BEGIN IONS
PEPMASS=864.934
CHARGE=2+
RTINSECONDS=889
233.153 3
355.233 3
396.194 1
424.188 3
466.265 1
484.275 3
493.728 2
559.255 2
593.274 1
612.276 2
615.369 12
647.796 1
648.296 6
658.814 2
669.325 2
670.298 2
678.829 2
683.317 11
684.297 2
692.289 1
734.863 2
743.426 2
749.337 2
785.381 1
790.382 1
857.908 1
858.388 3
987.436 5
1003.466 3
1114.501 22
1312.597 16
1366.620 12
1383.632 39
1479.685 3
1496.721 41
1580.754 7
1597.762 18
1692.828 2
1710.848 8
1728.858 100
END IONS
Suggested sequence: AGASHPHEAQQPTAITL, probability 99%
Mods: none
Molecular formula: C74H117N23O25
Protein: Large ribosomal subunit protein uL13 (rplM, B2URH4)
Residues: 126-142
Precursor neutral mass: 1727.853 Da
Cleavage: one end was not made by the enzyme
Peak assignments: 233.15: y2, 424.19: b5, 484.28: internal PTAIT, 493.73: b10++, 615.37: y6, 647.80: b13-H2O++, 648.30: b13-NH3++, 683.32: b14-H2O++, 743.43: y7, 790.38: b16-H2O++, 858.39: b9, 1114.50: b11, 1312.60: b13, 1366.62: b14-NH3, 1383.63: b14, 1479.69: b15-NH3, 1496.72: b15, 1580.75: b16-NH3, 1597.76: b16, 1728.86: prec

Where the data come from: Sample from Akkermansia muciniphila ATCC BAA-835. Recorded for this sample: strain: ATCC BAA-835; treatment: monoculture; medium: BHI base medium; material: cell pellet; time: 24 h. Enzyme: trypsin. Run on timsTOF Pro.